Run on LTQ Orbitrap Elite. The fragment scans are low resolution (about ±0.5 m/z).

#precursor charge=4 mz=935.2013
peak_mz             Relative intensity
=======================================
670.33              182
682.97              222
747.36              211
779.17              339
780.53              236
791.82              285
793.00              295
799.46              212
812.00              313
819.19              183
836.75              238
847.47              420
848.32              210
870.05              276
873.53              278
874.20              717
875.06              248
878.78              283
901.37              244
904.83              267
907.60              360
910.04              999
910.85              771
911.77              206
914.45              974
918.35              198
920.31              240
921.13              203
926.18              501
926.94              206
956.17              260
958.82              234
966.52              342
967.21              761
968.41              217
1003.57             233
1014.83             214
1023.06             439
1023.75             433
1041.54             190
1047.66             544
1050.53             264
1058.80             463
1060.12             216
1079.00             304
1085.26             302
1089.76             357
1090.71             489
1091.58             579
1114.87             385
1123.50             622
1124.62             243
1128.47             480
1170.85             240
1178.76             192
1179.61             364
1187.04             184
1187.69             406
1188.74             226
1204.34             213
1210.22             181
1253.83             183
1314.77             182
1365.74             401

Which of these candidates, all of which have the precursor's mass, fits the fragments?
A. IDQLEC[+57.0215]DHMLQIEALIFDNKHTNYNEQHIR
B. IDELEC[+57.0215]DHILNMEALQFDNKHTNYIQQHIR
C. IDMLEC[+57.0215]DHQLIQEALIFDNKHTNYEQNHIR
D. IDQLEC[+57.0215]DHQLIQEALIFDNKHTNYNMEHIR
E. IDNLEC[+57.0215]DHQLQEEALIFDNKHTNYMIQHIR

D, peptide IDQLEC[+57.0215]DHQLIQEALIFDNKHTNYNMEHIR. Tally of matched b and y ions: 7 for A, 6 for B, 4 for C, 23 for D and 8 for E.

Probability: 99%
Peak identities:
747.36 → b12(2+)
799.46 → y6
812.00 → b13(2+)
847.47 → b14(2+)
874.20 → b7
875.06 → b7 13C
910.04 → y22(3+) or y14(2+)
966.52 → y15(2+)
1023.06 → y16(2+)
1058.80 → y17(2+)
1091.58 → b18(2+)
1123.50 → y18(2+)
1170.85 → y28(3+)
1187.04 → y19(2+)
1314.77 → y10
1365.74 → b11